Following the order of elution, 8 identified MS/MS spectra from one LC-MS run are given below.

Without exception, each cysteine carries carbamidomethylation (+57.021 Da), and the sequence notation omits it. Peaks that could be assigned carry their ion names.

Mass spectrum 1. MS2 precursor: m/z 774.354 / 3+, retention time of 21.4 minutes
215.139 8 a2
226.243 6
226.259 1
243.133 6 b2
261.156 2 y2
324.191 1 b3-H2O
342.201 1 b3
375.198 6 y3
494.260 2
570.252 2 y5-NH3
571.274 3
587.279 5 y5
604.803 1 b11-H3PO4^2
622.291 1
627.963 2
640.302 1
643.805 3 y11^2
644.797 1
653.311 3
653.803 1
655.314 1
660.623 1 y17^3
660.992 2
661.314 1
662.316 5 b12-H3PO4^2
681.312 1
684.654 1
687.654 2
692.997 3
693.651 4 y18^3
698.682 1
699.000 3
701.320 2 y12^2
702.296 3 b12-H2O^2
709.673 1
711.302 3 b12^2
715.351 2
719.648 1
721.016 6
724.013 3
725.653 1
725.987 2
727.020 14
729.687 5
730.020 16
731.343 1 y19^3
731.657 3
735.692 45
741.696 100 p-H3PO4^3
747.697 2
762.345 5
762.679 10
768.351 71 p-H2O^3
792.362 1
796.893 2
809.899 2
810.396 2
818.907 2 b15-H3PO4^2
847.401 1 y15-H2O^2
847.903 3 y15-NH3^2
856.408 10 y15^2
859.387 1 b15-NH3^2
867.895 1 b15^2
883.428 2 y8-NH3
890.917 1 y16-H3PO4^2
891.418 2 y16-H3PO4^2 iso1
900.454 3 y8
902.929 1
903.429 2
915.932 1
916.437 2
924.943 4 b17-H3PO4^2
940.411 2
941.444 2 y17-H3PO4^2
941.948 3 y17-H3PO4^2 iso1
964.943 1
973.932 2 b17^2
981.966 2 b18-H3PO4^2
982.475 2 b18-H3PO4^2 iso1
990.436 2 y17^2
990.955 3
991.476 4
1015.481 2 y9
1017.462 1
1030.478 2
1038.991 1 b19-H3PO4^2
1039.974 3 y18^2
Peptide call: EIVTS[+79.9663]PGRDRDDQGKPDNNK (0.95)
Modifications: phosphorylation on S5; Precursor neutral mass: 2320.040 Da

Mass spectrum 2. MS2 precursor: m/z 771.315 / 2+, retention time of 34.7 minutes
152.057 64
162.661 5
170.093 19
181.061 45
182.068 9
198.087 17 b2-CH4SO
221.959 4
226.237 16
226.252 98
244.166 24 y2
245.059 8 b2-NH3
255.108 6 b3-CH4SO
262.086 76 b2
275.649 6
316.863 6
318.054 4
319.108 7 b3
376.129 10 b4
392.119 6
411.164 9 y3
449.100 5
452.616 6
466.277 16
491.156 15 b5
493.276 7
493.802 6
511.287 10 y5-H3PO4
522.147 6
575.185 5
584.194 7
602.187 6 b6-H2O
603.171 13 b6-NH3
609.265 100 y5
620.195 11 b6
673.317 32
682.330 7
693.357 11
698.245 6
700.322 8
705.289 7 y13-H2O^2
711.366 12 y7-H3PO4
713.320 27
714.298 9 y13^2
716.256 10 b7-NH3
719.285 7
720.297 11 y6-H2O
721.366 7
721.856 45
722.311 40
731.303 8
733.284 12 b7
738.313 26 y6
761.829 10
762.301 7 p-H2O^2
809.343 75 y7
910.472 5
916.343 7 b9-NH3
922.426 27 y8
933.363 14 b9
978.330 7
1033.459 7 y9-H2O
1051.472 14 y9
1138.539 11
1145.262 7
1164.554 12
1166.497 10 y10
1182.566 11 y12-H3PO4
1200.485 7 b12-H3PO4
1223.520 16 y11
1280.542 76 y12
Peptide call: NM[+15.9949]GGDEIAEPTS[+79.9663]PK (0.98)
Modifications: oxidation on M2 and phosphorylation on S12; Precursor neutral mass: 1540.615 Da

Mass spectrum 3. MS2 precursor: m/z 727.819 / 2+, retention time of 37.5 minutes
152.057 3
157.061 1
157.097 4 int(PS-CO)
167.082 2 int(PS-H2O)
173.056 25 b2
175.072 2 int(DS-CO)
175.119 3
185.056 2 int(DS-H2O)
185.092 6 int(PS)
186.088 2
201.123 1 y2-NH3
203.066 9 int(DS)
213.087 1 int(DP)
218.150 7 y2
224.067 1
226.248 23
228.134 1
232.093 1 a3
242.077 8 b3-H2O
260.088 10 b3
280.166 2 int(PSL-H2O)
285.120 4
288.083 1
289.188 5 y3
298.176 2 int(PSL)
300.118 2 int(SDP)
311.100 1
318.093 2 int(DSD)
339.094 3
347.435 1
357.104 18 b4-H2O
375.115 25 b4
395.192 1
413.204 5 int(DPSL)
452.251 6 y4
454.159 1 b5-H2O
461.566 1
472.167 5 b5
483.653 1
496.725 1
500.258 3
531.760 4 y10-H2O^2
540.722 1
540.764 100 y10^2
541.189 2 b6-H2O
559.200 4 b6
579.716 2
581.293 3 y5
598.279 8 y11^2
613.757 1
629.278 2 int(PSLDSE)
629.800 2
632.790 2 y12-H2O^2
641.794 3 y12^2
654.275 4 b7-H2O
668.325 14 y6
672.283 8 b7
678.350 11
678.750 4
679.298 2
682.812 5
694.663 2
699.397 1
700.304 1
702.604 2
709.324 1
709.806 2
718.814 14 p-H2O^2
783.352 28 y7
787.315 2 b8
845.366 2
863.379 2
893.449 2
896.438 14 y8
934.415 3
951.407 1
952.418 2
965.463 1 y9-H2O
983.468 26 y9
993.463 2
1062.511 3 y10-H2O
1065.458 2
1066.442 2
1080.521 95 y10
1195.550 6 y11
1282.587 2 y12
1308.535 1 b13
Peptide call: GDSDPSLDSEYAAK (0.99)
Modifications: none; Precursor neutral mass: 1453.623 Da

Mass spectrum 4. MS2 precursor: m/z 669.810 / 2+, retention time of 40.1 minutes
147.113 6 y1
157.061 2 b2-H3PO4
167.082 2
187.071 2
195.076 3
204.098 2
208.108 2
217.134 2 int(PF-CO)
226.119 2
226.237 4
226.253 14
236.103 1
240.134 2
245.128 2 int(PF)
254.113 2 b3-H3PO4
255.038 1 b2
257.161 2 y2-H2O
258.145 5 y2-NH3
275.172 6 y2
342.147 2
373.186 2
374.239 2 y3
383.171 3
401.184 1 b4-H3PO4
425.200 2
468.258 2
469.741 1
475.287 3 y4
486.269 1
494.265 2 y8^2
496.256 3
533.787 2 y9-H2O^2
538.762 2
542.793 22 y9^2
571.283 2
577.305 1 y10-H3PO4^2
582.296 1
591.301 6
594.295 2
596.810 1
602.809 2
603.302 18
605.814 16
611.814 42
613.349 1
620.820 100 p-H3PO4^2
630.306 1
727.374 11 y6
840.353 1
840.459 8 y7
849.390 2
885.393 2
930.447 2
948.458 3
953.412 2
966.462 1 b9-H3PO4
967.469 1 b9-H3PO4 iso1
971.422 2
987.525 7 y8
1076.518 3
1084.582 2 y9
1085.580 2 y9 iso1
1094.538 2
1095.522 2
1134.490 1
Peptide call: SS[+79.9663]PFIDHTVQK (0.95)
Modifications: phosphorylation on S2; Precursor neutral mass: 1337.605 Da

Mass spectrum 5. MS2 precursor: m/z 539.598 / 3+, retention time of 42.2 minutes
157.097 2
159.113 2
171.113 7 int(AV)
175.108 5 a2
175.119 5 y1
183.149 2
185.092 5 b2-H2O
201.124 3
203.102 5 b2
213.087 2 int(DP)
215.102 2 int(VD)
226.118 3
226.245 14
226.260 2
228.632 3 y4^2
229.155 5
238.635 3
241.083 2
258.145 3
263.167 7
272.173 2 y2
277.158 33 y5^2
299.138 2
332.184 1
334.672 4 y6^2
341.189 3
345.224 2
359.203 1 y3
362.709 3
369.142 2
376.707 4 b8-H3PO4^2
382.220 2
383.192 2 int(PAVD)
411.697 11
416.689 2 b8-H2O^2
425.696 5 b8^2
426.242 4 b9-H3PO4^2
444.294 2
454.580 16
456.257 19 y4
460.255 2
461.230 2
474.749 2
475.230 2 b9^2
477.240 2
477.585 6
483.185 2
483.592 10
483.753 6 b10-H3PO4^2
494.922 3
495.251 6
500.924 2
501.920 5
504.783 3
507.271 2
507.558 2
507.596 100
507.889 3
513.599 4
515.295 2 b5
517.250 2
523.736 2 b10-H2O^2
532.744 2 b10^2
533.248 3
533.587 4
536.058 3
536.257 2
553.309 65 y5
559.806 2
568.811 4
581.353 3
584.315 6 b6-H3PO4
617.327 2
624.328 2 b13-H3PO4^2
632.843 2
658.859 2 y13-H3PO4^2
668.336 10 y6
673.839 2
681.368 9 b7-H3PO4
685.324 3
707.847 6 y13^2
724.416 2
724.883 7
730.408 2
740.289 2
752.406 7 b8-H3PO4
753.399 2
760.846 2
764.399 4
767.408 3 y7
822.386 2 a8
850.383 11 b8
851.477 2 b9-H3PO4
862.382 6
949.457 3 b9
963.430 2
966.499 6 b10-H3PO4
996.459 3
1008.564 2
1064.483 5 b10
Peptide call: TTGRVS[+79.9663]PAVDPPSPR (0.99)
Modifications: phosphorylation on S6; Protein match: Uncharacterized protein At1g15400 (At1g15400, Q9XI29); Location: 95-109; Species: Arabidopsis thaliana; Precursor neutral mass: 1615.772 Da

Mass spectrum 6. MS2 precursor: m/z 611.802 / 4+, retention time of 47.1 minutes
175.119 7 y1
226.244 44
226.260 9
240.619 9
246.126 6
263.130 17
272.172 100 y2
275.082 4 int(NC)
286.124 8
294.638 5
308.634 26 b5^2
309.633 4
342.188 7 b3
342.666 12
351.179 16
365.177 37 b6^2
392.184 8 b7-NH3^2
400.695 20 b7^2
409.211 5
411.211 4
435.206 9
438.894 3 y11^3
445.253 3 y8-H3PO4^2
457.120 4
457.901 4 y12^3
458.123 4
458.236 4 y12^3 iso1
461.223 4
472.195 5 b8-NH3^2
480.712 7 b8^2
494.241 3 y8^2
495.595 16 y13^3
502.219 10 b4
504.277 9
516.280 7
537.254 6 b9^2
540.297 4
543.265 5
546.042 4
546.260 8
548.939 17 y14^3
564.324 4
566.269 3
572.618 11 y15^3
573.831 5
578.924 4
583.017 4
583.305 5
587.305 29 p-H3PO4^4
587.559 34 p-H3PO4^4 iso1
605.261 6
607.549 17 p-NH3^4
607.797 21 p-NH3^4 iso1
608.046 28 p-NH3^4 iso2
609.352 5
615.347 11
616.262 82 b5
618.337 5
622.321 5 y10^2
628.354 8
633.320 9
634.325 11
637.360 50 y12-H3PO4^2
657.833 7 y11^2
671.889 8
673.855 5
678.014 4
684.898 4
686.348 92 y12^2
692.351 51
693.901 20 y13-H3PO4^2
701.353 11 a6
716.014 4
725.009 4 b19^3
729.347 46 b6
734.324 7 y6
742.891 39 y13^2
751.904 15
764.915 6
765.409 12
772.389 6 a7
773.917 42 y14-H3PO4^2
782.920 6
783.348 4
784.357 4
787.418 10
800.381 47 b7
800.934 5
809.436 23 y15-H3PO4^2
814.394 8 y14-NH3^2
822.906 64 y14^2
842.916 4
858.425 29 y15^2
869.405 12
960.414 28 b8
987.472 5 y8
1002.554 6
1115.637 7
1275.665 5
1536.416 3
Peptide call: RANCNLACLGAQKPRPPTS[+79.9663]PR (0.95); RANCNLACLGAQKPRPPT[+79.9663]SPR (0.05)
Positional isomers that this scan does not fully resolve.
Modifications: phosphorylation on S19; Precursor neutral mass: 2443.179 Da

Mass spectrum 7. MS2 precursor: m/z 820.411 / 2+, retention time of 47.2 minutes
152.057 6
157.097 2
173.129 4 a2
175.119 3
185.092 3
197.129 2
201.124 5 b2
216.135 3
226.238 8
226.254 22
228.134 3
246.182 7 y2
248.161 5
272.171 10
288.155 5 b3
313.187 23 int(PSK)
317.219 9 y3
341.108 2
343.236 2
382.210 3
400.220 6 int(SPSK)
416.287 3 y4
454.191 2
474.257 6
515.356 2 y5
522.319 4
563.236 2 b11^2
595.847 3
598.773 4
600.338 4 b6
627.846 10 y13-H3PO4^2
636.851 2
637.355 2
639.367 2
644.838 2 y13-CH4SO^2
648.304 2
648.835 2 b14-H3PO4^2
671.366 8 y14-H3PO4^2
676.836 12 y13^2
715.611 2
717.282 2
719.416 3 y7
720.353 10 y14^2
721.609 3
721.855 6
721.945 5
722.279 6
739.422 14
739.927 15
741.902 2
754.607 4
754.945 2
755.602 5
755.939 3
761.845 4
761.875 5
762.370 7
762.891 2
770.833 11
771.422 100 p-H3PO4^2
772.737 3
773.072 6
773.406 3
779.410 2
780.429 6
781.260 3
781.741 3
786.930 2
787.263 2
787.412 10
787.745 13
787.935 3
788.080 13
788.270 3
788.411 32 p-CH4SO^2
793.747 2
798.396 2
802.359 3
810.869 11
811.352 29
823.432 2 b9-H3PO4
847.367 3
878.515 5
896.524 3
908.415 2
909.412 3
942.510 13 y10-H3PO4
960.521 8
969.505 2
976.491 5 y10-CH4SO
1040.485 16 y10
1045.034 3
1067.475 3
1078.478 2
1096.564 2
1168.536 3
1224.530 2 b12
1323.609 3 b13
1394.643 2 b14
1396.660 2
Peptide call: SLSPSKPGS[+79.9663]GM[+15.9949]VVAVK (0.98)
Modifications: phosphorylation on S9 and oxidation on M11; Precursor neutral mass: 1638.807 Da

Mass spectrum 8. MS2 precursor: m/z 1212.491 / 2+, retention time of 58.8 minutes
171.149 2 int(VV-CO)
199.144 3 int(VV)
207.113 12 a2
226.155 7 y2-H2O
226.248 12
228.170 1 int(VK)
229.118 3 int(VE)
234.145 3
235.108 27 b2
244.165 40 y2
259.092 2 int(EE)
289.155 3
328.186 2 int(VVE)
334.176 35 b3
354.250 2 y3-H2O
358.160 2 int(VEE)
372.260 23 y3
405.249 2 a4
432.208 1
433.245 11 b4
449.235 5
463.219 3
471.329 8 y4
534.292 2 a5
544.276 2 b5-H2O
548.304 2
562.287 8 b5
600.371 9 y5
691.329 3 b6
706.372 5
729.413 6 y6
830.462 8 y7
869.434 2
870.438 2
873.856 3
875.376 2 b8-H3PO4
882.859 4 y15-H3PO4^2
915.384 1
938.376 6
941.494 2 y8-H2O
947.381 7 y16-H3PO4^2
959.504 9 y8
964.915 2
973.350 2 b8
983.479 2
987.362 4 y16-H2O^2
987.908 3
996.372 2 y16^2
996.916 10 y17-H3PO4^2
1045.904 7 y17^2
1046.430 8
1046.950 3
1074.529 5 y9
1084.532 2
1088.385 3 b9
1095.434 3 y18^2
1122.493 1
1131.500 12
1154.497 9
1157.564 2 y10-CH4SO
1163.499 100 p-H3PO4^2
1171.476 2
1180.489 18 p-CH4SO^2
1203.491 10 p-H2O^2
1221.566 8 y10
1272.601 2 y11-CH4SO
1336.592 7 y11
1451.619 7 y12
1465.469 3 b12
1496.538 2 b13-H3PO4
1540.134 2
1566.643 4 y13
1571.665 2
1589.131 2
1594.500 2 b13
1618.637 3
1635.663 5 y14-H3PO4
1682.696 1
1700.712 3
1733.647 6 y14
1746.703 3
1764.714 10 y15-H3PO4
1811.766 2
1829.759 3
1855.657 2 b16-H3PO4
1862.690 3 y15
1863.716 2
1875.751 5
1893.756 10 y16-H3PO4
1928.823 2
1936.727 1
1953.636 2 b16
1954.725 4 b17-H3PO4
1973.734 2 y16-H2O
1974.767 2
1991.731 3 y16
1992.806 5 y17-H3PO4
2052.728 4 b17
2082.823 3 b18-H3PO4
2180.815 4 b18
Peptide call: SFVVEES[+79.9663]DDDM[+15.9949]DETEEVKPK (0.99)
Modifications: phosphorylation on S7 and oxidation on M11; Protein match: FAM10 family protein At4g22670 (At4g22670, Q93YR3); Location: 57-76; Species: Arabidopsis thaliana; Precursor neutral mass: 2422.967 Da

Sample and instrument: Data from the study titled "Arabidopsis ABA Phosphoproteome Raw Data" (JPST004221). The material is from Arabidopsis thaliana. Experimental condition: strain: Col-0; genotype: wild type; material: root; treatment: abscisic acid (ABA); dose: 50 µM; time: 0 min; extract: phosphopeptide enrichment (HAMMOC). Proteins were proteolysed with trypsin. Mass spectrometer: Q Exactive. Fragmentation method: HCD.